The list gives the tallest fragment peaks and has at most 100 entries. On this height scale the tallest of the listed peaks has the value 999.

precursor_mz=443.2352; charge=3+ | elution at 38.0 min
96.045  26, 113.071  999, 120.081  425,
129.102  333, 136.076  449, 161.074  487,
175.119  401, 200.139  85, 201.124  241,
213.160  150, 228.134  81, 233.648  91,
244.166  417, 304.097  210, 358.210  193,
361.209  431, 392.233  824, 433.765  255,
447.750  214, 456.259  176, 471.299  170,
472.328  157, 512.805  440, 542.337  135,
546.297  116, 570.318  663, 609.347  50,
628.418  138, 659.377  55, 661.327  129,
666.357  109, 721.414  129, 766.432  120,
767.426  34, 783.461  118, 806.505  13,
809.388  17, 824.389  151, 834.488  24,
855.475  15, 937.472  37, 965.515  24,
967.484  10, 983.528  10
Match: GMDLQPGNALRR, probable, 90%
PTMs: none | Calculated monoisotopic mass: 1326.6827 Da | Explained intensity: 40% | Protein: Leucine-rich repeat-containing protein 47 (Lrrc47, Q505F5) | Location: 342-353 | Organism: Mus musculus | Precursor neutral mass: 1326.684 Da | Order taken from the database: G1-M2, P6-R11
Peak labels: y1+ +R = 175.119, y7+ = 783.461, y7++ = 392.233, y8++ +Q = 456.259, y9++ +L = 512.805, y10++ +D = 570.318, b3+ +GMD = 304.097, y7-NH3+ = 766.432, y8-NH3++ = 447.750, a2+ = 161.074, internal PGNALR = 609.347
Likely interfering peptide: HRSIVQIIYDENRK, 4+, precursor 443.50. Ions: y4+ = 546.297, y5+ = 661.327, b6+ = 721.414, y6+ = 824.389, y7+ = 937.472

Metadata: Sample species: Mus musculus. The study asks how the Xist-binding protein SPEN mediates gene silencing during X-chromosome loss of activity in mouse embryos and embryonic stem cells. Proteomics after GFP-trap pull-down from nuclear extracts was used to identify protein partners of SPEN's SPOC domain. Recorded for this sample: material: nuclear extract; extract: GFP-trap immunoprecipitate. The peptides result from digestion with trypsin. MS/MS on Q Exactive HF-X, fragmentation by HCD.